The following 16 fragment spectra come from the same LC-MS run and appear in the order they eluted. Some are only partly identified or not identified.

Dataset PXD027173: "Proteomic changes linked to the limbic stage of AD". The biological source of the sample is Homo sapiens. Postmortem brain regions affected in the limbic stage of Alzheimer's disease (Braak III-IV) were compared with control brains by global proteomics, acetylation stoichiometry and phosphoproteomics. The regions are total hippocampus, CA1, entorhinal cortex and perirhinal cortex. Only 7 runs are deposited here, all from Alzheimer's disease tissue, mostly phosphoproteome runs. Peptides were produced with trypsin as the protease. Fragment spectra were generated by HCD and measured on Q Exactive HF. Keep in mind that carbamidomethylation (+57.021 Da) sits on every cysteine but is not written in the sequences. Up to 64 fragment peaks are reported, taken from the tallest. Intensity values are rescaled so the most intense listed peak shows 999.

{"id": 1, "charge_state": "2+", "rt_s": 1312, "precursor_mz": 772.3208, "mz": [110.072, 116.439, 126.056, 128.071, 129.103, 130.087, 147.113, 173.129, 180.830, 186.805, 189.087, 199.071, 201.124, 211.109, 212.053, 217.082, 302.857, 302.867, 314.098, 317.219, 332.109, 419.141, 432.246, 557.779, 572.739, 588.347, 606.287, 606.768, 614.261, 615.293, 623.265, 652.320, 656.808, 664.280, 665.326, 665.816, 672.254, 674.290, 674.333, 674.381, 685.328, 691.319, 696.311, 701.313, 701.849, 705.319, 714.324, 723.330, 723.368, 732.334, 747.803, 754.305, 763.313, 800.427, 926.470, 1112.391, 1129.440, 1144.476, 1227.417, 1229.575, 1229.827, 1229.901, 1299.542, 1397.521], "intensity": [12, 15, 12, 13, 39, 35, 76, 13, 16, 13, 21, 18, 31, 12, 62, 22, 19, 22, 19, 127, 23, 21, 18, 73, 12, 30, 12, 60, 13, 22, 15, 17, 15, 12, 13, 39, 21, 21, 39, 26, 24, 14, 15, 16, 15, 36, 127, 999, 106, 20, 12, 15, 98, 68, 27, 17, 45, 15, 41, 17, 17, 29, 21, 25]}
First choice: DTDSTGS(ph)PDRDGIK (70%) / DTDST(ph)GSPDRDGIK (25%)
Too few site-determining ions to place the modification firmly.
Peak labels under the best match:
147.11  y1
317.22  y3
432.25  y4
588.35  y5
800.43  y7
606.77  y11^2+
664.28  y12^2+
217.08  b2
332.11  b3
419.14  b4
1112.39  b10
1227.42  b11
1397.52  b13
129.10  y1-H2O
130.09  y1-NH3
926.47  y9-H3PO4
557.78  y11-H3PO4^2+
1229.58  y12-H3PO4
615.29  y12-H3PO4^2+
665.82  y13-H3PO4^2+
199.07  b2-H2O
314.10  b3-H2O
1129.44  b11-H3PO4
1299.54  b13-H3PO4
189.09  a2
723.33  precursor-H3PO4^2+
763.31  precursor-H2O^2+

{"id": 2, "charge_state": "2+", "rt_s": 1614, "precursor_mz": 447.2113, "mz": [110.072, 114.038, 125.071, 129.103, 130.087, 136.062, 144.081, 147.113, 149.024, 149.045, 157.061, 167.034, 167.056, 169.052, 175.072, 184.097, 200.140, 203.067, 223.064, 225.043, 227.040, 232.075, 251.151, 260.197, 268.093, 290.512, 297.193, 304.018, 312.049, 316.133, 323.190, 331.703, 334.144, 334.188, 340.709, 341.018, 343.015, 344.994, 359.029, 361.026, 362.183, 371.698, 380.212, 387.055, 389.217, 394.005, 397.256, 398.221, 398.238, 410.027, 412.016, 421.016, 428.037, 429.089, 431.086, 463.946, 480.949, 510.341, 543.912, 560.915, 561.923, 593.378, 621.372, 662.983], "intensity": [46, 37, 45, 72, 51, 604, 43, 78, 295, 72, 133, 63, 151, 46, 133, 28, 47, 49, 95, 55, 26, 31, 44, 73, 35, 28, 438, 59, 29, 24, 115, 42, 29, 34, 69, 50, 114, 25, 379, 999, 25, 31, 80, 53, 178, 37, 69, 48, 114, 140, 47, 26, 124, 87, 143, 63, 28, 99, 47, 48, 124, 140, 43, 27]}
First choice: DST(ph)LHLK (99%)
Peak labels:
147.11  y1
260.20  y2
397.26  y3
510.34  y4
203.07  b2
129.10  y1-H2O
130.09  y1-NH3
593.38  y5-H3PO4
297.19  y5-H3PO4^2+
340.71  y6-H3PO4^2+
175.07  a2
398.22  precursor-H3PO4^2+
110.07  imm. H

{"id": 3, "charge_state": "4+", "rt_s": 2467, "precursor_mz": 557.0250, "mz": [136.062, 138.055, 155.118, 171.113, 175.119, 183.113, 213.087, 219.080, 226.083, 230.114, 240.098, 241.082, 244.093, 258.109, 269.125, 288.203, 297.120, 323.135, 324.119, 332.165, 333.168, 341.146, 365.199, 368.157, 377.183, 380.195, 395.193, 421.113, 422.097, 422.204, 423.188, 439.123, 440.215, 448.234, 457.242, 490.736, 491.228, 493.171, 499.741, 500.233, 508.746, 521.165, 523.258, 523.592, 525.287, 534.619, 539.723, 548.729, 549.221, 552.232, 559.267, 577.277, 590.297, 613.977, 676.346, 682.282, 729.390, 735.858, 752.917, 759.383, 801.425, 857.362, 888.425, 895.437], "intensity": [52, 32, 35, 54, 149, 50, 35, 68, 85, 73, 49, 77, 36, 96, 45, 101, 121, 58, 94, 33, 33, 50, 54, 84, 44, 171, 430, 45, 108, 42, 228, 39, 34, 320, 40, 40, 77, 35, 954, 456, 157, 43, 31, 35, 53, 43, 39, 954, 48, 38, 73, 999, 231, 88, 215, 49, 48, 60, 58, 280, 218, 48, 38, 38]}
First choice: ENAAAPS(ph)PVRAPAPSPAKEER (80%) / ENAAAPSPVRAPAPS(ph)PAKEER (5%)
Too few site-determining ions to place the modification firmly.
Peak labels under the best match:
175.12  y1
729.39  y6
365.20  y6^2+
457.24  y8^2+
752.92  y14^2+
590.30  y16^3+
613.98  y17^3+
244.09  b2
448.23  y8-H2O^2+
226.08  b2-H2O
297.12  b3-H2O
368.16  b4-H2O
888.43  b18-NH3^2+

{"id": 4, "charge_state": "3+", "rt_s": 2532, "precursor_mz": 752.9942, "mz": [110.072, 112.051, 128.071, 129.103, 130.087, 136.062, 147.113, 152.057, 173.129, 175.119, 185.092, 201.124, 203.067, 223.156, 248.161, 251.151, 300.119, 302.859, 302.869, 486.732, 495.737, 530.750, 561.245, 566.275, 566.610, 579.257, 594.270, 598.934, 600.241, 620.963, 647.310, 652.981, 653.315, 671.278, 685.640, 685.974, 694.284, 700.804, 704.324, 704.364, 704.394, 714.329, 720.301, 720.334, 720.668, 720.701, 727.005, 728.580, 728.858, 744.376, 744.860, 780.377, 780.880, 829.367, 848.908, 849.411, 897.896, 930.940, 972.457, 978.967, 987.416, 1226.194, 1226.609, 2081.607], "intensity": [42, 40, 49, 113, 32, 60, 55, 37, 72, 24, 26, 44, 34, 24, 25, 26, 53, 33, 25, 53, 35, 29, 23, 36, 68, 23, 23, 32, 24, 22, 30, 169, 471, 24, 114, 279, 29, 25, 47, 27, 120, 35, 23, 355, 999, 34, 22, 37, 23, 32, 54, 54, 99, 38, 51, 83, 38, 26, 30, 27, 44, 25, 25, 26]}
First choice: SDPYHATSGALS(ph)PAKDCGSQK (98%)
Peak labels:
147.11  y1
579.26  y5
694.28  y6
495.74  y9^2+
829.37  y16^2+
897.90  y17^2+
685.64  y19^3+
203.07  b2
300.12  b3
600.24  b5
671.28  b6
987.42  b10
129.10  y1-H2O
130.09  y1-NH3
561.25  y5-H2O
972.46  y9-H2O
486.73  y9-H2O^2+
744.86  y15-H3PO4^2+
780.38  y16-H3PO4^2+
848.91  y17-H3PO4^2+
978.97  y19-H3PO4^2+
720.33  precursor-H3PO4^3+
110.07  imm. H
780.88  y16-H3PO4^2+ 13C
849.41  y17-H3PO4^2+ 13C

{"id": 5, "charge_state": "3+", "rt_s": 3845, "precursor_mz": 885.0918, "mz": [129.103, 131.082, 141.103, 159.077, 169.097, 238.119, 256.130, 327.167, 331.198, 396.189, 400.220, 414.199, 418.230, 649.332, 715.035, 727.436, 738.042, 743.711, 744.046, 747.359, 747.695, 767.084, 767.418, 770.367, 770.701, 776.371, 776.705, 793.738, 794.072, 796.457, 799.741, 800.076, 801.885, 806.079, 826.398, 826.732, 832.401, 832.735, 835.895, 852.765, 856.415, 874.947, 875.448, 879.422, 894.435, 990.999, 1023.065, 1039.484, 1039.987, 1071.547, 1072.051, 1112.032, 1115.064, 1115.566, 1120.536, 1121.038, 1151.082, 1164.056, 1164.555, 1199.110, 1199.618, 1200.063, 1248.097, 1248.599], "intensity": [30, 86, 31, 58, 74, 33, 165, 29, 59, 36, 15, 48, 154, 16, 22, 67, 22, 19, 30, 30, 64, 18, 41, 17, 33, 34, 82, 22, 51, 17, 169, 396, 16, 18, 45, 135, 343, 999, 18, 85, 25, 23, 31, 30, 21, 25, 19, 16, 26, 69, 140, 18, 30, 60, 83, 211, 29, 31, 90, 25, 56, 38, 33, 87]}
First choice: SAPASPVQS(ph)PAKEAETKS(ph)PLVSPSK (85%)
Peak labels:
331.20  y3
418.23  y4
727.44  y7
894.44  y8
874.95  y16^2+
1120.54  y20^2+
1164.06  y21^2+
1248.10  y23^2+
832.40  y23^3+
159.08  b2
256.13  b3
327.17  b4
414.20  b5
129.10  y1-H2O
400.22  y4-H2O
796.46  y8-H3PO4
1071.55  y20-H3PO4^2+
1112.03  y20-NH3^2+
1115.06  y21-H3PO4^2+
1199.11  y23-H3PO4^2+
238.12  b3-H2O
396.19  b5-H2O
131.08  a2
879.42  precursor-NH3^3+
832.74  y23^3+ 13C
875.45  y16^2+ 13C
1072.05  y20-H3PO4^2+ 13C
1115.57  y21-H3PO4^2+ 13C
1121.04  y20^2+ 13C
1199.62  y23-H3PO4^2+ 13C
1248.60  y23^2+ 13C

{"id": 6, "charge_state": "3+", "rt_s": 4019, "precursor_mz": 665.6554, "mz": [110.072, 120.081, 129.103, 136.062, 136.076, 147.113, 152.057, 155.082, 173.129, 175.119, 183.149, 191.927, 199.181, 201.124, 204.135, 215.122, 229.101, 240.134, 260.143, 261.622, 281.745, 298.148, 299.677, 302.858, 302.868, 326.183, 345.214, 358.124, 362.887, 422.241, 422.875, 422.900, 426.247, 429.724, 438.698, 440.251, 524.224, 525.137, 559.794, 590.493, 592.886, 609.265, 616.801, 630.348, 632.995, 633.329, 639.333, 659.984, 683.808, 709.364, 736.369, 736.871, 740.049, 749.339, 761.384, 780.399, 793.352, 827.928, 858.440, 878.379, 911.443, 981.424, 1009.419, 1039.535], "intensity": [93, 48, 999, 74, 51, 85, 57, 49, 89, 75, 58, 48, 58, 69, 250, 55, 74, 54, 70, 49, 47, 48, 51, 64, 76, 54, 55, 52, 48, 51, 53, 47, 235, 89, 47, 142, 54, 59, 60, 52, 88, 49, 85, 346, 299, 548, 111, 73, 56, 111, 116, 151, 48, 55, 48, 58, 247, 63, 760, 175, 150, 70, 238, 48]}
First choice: SRLS(ph)PAGEMKPMPLSEGK (60%) / S(ph)RLSPAGEMKPMPLSEGK (40%)
Too few site-determining ions to place the modification firmly.
Peak labels under the best match:
147.11  y1
204.14  y2
630.35  y6
761.38  y7
858.44  y8
429.72  y8^2+
736.37  y14^2+
524.22  b4
749.34  b7
878.38  b8
1009.42  b9
129.10  y1-H2O
426.25  b4-H3PO4
326.18  b7-H3PO4^2+
780.40  b8-H3PO4
911.44  b9-H3PO4
1039.54  b10-H3PO4
981.42  a9
633.00  precursor-H3PO4^3+
659.98  precursor-NH3^3+
173.13  internal LS-CO
201.12  internal LS
229.10  internal PM
260.14  internal MK
633.33  precursor-H3PO4^3+ 13C
736.87  y14^2+ 13C

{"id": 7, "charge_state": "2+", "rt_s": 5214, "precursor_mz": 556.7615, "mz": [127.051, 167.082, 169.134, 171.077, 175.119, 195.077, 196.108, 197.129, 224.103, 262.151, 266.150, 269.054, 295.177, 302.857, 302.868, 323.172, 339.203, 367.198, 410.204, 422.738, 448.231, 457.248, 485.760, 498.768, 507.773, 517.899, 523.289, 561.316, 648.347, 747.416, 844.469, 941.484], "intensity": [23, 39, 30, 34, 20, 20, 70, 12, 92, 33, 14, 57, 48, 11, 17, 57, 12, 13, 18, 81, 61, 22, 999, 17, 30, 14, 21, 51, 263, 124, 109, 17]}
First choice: TS(ph)PVSLWSR (98%)
Peak labels:
175.12  y1
262.15  y2
448.23  y3
561.32  y4
648.35  y5
747.42  y6
844.47  y7
422.74  y7^2+
269.05  b2
457.25  y8-H3PO4^2+
171.08  b2-H3PO4
367.20  b4-H3PO4
507.77  precursor-H3PO4^2+

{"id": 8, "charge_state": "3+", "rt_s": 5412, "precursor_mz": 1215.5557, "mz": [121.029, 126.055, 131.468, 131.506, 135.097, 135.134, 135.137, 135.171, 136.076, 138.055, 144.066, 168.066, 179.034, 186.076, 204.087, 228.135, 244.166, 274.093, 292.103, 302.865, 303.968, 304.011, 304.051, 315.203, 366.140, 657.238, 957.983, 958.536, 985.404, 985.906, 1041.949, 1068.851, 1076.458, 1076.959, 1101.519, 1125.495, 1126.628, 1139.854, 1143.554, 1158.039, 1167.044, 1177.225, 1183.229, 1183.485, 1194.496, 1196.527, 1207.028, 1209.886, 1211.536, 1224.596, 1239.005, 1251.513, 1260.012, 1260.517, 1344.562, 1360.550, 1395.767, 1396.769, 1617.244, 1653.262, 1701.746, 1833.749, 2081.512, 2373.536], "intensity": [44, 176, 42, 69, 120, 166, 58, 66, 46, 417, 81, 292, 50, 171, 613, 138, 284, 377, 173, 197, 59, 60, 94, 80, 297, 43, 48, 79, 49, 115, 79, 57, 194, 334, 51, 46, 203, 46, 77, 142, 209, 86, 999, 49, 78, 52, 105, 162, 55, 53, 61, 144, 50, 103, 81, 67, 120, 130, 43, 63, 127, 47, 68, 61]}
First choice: VEDATEREEEGDEGGQTHLS(ph)PTAPAPSAQLFAPK (60%)
Peak labels:
244.17  y2
315.20  y3
958.54  y9
1126.63  y11
1395.77  y14
1360.55  b12
985.40  b18^2+
1041.95  b19^2+
1260.01  b23^2+
1076.46  b20-H3PO4^2+
1251.51  b23-NH3^2+
1209.89  precursor-NH3^3+
985.91  b18^2+ 13C
1076.96  b20-H3PO4^2+ 13C
1260.52  b23^2+ 13C
1396.77  y14 13C

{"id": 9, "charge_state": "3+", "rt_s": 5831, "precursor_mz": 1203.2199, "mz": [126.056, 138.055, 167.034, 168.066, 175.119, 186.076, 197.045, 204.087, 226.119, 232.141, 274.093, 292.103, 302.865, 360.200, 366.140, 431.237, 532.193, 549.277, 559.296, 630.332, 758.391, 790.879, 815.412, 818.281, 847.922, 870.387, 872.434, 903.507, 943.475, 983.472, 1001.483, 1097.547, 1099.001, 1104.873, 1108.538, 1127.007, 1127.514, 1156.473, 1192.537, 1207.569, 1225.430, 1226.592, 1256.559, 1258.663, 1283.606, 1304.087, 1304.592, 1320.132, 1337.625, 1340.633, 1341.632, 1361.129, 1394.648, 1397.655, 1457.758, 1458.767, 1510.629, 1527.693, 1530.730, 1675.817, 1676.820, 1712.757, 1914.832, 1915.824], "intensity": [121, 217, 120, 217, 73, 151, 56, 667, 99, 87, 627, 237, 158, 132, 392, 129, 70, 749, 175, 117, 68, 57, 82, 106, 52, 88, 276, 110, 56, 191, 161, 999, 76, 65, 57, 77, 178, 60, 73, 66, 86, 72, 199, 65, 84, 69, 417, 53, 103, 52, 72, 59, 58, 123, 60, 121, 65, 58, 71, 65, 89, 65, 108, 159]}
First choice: ES(ph)PRPLQLPGAEGPAISDGEEGGGEPGAGGGAAGAAGAGR (99%)
Peak labels:
175.12  y1
232.14  y2
360.20  y4
431.24  y5
559.30  y7
630.33  y8
758.39  y10
815.41  y11
872.43  y12
943.48  y13
1097.55  y15
549.28  y15^2+
1283.61  y17
1340.63  y18
1397.66  y19
1712.76  y22
1914.83  y24
1127.01  y28^2+
1304.09  y32^2+
1001.48  b8
1226.59  b11
790.88  b15^2+
1304.59  b26^2+
532.19  b4-H2O
870.39  b7-H2O
903.51  b8-H3PO4
983.47  b8-H2O
1337.63  b12-H2O
1394.65  b13-H2O
1675.82  b16-H2O
1676.82  b16-NH3
226.12  internal PGA
1127.51  y28^2+ 13C
1341.63  y18 13C
1915.82  y24 13C

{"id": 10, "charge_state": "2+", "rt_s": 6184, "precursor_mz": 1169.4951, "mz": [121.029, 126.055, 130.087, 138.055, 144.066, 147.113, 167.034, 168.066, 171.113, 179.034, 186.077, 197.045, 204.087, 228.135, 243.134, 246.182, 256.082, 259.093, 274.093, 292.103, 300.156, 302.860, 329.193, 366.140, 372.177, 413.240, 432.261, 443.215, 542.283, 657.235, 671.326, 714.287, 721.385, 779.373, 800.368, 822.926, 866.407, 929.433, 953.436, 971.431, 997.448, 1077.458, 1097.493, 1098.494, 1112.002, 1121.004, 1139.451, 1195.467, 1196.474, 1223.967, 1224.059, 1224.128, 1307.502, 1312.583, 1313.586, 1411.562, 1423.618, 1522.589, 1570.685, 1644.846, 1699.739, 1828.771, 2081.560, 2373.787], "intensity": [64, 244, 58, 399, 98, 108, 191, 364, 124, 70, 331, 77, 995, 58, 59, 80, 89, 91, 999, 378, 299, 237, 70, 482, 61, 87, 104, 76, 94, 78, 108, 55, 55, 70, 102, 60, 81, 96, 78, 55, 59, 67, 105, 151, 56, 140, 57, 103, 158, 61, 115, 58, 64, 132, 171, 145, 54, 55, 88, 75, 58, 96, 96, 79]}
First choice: VAELEEEQSQGSSSYS(ph)DWVK (98%)
Peak labels:
147.11  y1
246.18  y2
432.26  y3
714.29  y5
1195.47  y10
171.11  b2
300.16  b3
413.24  b4
542.28  b5
671.33  b6
800.37  b7
130.09  y1-NH3
779.37  y6-H3PO4
866.41  y7-H3PO4
953.44  y8-H3PO4
1097.49  y10-H3PO4
1312.58  y12-H3PO4
997.45  b9-H2O
1313.59  y12-H3PO4 13C

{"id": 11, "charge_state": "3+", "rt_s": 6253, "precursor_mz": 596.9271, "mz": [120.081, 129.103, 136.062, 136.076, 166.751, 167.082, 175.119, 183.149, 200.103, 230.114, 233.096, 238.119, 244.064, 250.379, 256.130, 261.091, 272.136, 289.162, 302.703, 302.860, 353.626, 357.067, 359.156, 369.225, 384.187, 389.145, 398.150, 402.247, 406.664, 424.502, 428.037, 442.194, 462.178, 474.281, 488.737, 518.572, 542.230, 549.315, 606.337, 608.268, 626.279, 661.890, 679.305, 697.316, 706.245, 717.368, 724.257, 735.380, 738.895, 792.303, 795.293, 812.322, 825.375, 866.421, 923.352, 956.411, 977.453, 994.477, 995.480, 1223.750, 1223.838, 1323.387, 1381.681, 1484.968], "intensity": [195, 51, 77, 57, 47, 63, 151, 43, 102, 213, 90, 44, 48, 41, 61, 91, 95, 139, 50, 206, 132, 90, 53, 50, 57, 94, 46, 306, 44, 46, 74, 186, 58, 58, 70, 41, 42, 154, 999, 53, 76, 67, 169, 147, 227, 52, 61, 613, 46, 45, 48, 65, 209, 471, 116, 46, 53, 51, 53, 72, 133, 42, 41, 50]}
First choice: TQET(ph)PSAQMEGFLNR (95%)
Peak labels:
175.12  y1
289.16  y2
402.25  y3
549.32  y4
606.34  y5
735.38  y6
866.42  y7
994.48  y8
230.11  b2
359.16  b3
724.26  b6
795.29  b7
923.35  b8
272.14  y2-NH3
717.37  y6-H2O
977.45  y8-NH3
488.74  y8-H2O^2+
442.19  b4-H3PO4
626.28  b6-H3PO4
706.25  b6-H2O
697.32  b7-H3PO4
825.38  b8-H3PO4
956.41  b9-H3PO4
200.10  internal AQ
233.10  internal ME-CO
238.12  internal PSA-H2O
256.13  internal PSA
261.09  internal ME
384.19  internal PSAQ
120.08  imm. F
995.48  y8 13C

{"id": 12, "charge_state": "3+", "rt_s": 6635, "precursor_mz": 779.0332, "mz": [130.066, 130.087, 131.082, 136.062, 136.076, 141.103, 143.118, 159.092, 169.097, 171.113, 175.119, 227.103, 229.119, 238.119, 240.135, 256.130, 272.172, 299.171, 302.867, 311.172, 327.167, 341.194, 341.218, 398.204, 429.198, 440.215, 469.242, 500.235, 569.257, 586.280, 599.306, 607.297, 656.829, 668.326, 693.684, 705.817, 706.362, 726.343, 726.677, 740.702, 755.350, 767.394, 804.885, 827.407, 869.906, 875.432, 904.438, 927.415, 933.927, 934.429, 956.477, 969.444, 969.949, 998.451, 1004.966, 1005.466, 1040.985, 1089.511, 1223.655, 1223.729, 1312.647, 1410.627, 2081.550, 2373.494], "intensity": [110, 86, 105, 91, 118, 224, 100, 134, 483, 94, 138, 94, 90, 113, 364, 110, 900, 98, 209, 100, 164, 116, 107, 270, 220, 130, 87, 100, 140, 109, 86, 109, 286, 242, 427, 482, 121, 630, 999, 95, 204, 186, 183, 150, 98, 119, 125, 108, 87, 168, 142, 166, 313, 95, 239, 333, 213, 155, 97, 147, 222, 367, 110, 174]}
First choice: ASPAAAEEVVPEWASCLKS(ph)PR (95%)
Peak labels:
175.12  y1
272.17  y2
927.42  y7
998.45  y8
1410.63  y11
705.82  y11^2+
755.35  y12^2+
804.89  y13^2+
933.93  y15^2+
969.44  y16^2+
1004.97  y17^2+
726.34  y19^3+
256.13  b3
327.17  b4
398.20  b5
469.24  b6
341.19  y3-H3PO4
1312.65  y11-H3PO4
656.83  y11-H3PO4^2+
706.36  y12-H3PO4^2+
238.12  b3-H2O
131.08  a2
299.17  a4
240.14  internal PAA
311.17  internal PAAA
429.20  internal AEEV
440.22  internal PAAAE
569.26  internal PAAAEE
159.09  imm. W
726.68  y19^3+ 13C
934.43  y15^2+ 13C
969.95  y16^2+ 13C
1005.47  y17^2+ 13C

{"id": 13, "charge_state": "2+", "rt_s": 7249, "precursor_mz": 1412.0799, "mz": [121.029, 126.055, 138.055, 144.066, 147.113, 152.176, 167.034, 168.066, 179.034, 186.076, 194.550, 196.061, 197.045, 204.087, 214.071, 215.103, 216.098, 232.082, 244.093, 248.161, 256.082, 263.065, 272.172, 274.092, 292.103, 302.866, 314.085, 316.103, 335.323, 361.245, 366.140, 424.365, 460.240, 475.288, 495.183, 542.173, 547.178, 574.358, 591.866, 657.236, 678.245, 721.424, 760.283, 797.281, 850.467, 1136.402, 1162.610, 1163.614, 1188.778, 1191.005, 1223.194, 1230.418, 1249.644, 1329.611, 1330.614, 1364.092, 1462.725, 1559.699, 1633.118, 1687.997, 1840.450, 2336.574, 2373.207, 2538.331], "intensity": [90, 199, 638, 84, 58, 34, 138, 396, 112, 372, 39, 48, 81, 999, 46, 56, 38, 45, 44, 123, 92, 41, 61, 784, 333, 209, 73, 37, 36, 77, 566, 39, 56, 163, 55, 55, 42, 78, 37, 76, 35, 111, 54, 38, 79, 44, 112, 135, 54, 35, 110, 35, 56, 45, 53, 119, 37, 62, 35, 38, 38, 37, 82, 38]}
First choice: DVMSDETNNEETES(ph)PSQEFVNITK (80%) / DVMSDETNNEET(ph)ESPSQEFVNITK (5%)
Too few site-determining ions to place the modification firmly.
Peak labels under the best match:
147.11  y1
248.16  y2
361.25  y3
475.29  y4
574.36  y5
721.42  y6
850.47  y7
1162.61  y10
1329.61  y11
1559.70  y13
215.10  b2
760.28  b7-H2O
1163.61  y10 13C
1330.61  y11 13C

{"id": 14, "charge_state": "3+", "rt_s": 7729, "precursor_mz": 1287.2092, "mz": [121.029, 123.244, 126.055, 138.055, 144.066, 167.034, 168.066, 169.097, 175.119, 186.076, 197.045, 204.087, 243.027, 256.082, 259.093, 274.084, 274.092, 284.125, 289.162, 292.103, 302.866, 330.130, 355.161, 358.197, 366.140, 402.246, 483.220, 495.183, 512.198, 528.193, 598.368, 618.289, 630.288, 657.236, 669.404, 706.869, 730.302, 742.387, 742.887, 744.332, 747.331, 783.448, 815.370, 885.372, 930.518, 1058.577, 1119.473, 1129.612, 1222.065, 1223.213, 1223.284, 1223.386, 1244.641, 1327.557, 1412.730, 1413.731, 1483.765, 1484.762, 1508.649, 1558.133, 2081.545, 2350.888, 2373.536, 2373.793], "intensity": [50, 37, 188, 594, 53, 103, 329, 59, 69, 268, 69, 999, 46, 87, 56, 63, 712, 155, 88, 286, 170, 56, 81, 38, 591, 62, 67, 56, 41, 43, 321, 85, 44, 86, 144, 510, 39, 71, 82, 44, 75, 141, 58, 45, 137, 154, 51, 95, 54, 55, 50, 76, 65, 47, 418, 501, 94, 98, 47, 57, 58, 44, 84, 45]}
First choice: GVNFAEEPM(ox)QSDS(ph)EDGEEEEAAPADAGAFNAPVINR (60%) / GVNFAEEPM(ox)QS(ph)DSEDGEEEEAAPADAGAFNAPVINR (30%)
Too few site-determining ions to place the modification firmly.
Peak labels under the best match:
175.12  y1
289.16  y2
402.25  y3
598.37  y5
669.40  y6
783.45  y7
930.52  y8
1058.58  y10
1129.61  y11
1244.64  y12
1412.73  y14
706.87  y14^2+
1483.77  y15
742.39  y15^2+
1327.56  y25^2+
618.29  b6
747.33  b7
1119.47  b10
730.30  b7-NH3
284.13  internal PAD
330.13  internal AEE
355.16  internal APAD
483.22  internal PADAGA
742.89  y15^2+ 13C
1413.73  y14 13C
1484.76  y15 13C

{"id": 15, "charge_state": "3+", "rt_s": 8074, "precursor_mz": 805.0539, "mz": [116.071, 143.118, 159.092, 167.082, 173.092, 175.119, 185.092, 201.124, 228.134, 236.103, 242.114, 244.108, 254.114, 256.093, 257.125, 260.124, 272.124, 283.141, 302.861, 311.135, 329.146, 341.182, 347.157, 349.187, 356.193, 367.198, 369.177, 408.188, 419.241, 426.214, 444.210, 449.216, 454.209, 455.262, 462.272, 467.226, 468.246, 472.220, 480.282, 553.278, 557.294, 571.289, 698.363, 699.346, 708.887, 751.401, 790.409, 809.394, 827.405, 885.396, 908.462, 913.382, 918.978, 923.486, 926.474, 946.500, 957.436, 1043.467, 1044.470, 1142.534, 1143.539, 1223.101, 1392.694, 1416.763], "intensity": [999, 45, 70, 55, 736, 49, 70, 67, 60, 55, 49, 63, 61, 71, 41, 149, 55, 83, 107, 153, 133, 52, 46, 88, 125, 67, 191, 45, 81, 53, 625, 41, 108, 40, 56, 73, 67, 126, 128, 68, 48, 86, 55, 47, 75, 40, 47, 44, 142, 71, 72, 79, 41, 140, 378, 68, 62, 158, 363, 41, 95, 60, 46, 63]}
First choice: EVGWVQQVPNATT(ph)PPATLPSSGP (70%) / EVGWVQQVPNAT(ph)TPPATLPSSGP (25%)
Too few site-determining ions to place the modification firmly.
Peak labels under the best match:
116.07  y1
173.09  y2
260.12  y3
347.16  y4
444.21  y5
557.29  y6
923.49  y10
472.22  b4
571.29  b5
699.35  b6
827.41  b7
926.47  b8
242.11  y3-H2O
329.15  y4-H2O
454.21  b4-H2O
553.28  b5-H2O
809.39  b7-H2O
908.46  b8-H2O
1392.69  b13-H3PO4
201.12  a2
167.08  internal PS-H2O
185.09  internal PS
228.13  internal VQ
244.11  internal GW
254.11  internal PSS-H2O
257.13  internal QQ
272.12  internal PSS
283.14  internal PNA
356.19  internal VQQ
367.20  internal PPAT
455.26  internal VQQV
480.28  internal PPATL
159.09  imm. W

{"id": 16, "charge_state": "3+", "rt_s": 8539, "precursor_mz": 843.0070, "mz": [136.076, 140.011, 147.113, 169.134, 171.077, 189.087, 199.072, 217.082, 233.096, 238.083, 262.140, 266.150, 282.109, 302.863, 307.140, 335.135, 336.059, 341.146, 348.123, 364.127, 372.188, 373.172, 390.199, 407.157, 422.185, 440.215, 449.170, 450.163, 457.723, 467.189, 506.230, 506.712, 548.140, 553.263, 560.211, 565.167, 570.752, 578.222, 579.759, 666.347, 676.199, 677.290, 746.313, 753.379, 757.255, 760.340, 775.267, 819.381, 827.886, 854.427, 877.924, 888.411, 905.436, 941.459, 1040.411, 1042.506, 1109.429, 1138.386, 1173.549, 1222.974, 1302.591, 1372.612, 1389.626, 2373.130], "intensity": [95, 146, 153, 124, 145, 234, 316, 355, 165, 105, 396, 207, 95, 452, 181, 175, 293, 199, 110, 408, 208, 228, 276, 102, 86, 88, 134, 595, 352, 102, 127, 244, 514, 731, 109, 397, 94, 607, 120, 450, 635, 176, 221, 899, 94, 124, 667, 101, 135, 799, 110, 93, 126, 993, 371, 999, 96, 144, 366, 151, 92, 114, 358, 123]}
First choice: (pyro)-QGS(ph)PDQVS(ph)PVSEMTSTSLYQDK (99%)
Peak labels:
147.11  y1
262.14  y2
390.20  y3
553.26  y4
666.35  y5
753.38  y6
854.43  y7
941.46  y8
1042.51  y9
1173.55  y10
1302.59  y11
1389.63  y12
336.06  b3
548.14  b5
676.20  b6
775.27  b7
1138.39  b10
372.19  y3-H2O
373.17  y3-NH3
827.89  y15-H3PO4^2+
238.08  b3-H3PO4
335.14  b4-H3PO4
450.16  b5-H3PO4
578.22  b6-H3PO4
677.29  b7-H3PO4
757.26  b7-H2O
1040.41  b10-H3PO4
171.08  internal TS-H2O
189.09  internal TS
199.07  internal SE-H2O
217.08  internal SE
233.10  internal MT
341.15  internal PDQ
348.12  internal SEM
364.13  internal VS(ph)P
407.16  internal YQD
440.22  internal PDQV
449.17  internal SEMT
136.08  imm. Y